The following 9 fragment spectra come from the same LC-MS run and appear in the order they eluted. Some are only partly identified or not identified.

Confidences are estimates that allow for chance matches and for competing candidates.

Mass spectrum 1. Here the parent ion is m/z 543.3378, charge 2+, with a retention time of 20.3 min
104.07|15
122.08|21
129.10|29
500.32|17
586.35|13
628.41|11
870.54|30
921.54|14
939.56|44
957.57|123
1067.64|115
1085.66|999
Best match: KSLEKPKQK
Assignment confidence: 99%
Matched intensity: 89% | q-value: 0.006 | Source protein: AN1-type zinc finger protein 6 (ZFAND6, Q3SZY7) | Organism: Bos taurus | Measured neutral mass: 1084.661 Da
Peaks accounted for:
129.10,y1-H2O
500.32,y4
586.35,b5
628.41,y5
870.54,y7
921.54,b8-H2O
939.56,b8
957.57,y8
1085.66,precursor

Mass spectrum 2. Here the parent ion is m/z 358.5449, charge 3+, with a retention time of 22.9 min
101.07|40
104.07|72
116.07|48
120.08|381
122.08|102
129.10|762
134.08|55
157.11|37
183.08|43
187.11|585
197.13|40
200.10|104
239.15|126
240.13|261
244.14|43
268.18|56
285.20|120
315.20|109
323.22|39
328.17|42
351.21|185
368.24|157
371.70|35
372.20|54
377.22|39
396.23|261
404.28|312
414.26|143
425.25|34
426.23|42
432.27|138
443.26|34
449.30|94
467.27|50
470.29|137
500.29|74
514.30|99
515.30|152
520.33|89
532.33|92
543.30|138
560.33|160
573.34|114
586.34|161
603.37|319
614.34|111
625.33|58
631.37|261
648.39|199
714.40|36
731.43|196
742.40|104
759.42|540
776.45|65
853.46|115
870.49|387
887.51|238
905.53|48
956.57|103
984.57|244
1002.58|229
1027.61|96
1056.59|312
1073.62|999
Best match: RKFQAQKPA
Assignment confidence: 99%
Matched intensity: 59% | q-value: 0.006 | Measured neutral mass: 1072.613 Da
Peaks accounted for:
101.07,Imm-Q
120.08,Imm-F
187.11,y2
200.10,int QA
268.18,b2-NH3
285.20,b2
315.20,y3
371.70,b6-NH3 2+
404.28,a3
414.26,b3-H2O
425.25,y4-H2O
426.23,y4-NH3
432.27,b3
443.26,y4
514.30,y5
532.33,a4
543.30,b4-NH3
560.33,b4
603.37,a5
614.34,b5-NH3
625.33,y6-NH3
631.37,b5
731.43,a6
742.40,b6-NH3
759.42,b6
870.49,b7-NH3
887.51,b7
956.57,a8
984.57,b8
1073.62,precursor

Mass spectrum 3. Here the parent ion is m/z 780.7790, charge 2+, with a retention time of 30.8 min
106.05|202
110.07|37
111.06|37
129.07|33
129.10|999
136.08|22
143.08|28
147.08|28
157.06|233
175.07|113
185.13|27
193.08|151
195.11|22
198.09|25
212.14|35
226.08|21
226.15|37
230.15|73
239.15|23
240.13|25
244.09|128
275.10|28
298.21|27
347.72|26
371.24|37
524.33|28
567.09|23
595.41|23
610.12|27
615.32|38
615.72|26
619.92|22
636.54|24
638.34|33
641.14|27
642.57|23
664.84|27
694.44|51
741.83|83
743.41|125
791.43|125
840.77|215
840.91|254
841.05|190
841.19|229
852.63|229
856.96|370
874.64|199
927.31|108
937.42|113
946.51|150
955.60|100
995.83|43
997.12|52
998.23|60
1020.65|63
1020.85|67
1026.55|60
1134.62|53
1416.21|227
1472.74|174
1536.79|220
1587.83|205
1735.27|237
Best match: none found
Measured neutral mass: 1559.543 Da

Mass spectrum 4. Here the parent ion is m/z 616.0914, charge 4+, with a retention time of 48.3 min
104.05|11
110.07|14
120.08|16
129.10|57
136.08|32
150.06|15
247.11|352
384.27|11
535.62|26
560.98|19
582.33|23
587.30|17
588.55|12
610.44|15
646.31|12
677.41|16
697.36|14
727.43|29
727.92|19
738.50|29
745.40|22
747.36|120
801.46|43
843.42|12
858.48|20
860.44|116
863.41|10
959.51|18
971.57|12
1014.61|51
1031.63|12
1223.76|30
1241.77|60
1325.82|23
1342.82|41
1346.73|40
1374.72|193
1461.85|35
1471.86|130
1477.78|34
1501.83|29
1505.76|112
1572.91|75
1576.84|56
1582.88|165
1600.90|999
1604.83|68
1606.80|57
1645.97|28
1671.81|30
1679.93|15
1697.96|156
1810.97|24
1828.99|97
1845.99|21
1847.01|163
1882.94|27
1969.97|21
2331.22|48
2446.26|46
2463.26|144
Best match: no peptide assigned
Measured neutral mass: 2460.336 Da

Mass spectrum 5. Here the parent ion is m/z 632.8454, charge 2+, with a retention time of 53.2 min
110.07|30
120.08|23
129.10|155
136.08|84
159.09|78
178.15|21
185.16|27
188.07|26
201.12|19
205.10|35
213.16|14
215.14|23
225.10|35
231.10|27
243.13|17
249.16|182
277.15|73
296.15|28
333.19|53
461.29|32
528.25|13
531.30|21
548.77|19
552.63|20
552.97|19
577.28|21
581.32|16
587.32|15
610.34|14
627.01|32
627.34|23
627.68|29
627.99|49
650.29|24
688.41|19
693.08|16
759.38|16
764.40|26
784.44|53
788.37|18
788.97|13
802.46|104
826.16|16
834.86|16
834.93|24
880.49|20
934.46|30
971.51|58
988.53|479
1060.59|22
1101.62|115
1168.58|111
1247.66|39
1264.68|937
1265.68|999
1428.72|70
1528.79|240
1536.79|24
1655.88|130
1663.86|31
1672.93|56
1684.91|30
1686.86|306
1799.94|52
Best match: YLWNNIKKW
Assignment confidence: 99%
Matched intensity: 61% | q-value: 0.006 | Measured neutral mass: 1263.676 Da
Peaks accounted for:
136.08,Imm-Y
159.09,Imm-W
205.10,y1
249.16,a2
277.15,b2
333.19,y2
461.29,y3
528.25,int LWNN
688.41,y5
802.46,y6
971.51,y7-NH3
988.53,y7
1060.59,b8
1101.62,y8
1264.68,precursor
1265.68,precursor isotope

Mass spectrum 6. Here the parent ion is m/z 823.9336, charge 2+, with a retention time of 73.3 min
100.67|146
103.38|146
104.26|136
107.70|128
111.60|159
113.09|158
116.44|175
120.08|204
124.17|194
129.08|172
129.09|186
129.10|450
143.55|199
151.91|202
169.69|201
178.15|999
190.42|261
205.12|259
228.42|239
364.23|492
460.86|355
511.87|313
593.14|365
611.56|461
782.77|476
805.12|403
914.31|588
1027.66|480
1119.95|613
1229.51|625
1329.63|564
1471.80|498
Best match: unknown
Measured neutral mass: 1645.853 Da

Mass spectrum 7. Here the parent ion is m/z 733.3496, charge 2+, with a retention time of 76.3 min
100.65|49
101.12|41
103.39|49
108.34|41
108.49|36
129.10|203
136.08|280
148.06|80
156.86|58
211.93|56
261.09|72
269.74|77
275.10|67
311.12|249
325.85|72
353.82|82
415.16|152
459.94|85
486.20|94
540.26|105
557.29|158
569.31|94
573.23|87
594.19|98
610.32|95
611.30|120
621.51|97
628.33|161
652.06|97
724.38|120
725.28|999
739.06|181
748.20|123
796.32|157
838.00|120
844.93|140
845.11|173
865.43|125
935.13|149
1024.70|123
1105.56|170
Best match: ISLENLAPGMEYE
Assignment confidence: 90%
Matched intensity: 42% | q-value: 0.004 | Source protein: Interleukin-2 receptor subunit beta (IL2RB, A0A3Q1MTM3) | Organism: Bos taurus | Measured neutral mass: 1464.685 Da
Peaks accounted for:
136.08,Imm-Y
148.06,y1
311.12,y2
415.16,int PGME
540.26,b5-NH3
557.29,b5
724.38,b7-NH3
725.28,y6
796.32,y7

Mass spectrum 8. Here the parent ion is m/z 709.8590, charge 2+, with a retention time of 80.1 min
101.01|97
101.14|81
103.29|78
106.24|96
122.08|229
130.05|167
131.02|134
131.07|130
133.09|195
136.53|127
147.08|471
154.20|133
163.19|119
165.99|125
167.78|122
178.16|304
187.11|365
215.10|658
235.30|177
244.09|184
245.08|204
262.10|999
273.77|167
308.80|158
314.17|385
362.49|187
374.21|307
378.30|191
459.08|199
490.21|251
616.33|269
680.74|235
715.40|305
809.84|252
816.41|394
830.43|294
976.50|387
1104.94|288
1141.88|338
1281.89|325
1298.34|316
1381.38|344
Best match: DVVEPLYIEVDQ
Assignment confidence: 99%
Matched intensity: 50% | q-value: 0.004 | Source protein: UDP-glucuronic acid decarboxylase 1 (UXS1, A0AAA9T394) | Organism: Bos taurus | Measured neutral mass: 1417.703 Da
Peaks accounted for:
130.05,y1-NH3
147.08,y1
187.11,a2
215.10,b2
244.09,y2-H2O
245.08,y2-NH3
262.10,y2
314.17,b3
374.21,int PLY
490.21,y4
616.33,int PLYIE
715.40,int PLYIEV
816.41,b7
976.50,y8

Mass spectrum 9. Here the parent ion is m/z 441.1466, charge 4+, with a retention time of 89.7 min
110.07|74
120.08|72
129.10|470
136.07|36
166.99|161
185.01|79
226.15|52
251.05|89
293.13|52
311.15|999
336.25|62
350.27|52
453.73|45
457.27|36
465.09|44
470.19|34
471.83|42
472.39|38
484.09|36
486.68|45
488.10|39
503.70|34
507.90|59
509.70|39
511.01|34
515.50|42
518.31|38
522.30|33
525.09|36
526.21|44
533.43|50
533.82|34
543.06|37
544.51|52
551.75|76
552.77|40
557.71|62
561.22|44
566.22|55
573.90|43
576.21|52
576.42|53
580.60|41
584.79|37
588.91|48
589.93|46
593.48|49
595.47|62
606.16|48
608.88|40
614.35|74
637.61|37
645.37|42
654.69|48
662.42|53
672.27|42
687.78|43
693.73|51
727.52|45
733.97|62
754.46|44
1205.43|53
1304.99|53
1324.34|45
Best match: no confident match
Measured neutral mass: 1760.557 Da

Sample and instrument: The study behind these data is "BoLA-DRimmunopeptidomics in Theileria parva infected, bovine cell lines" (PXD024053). Organism(s): Bos taurus. Cell lysis, BoLA-I depletion then BoLA-DR immunoaffinity capture (ILA-21), acid elution, RP-HPLC fractionation with odd/even pooling; nanoLC-MS/MS on PepMap C18, HCD top20 on Orbitrap Fusion Lumos or Q Exactive HF-X. The analysis was done without digesting the sample with a protease.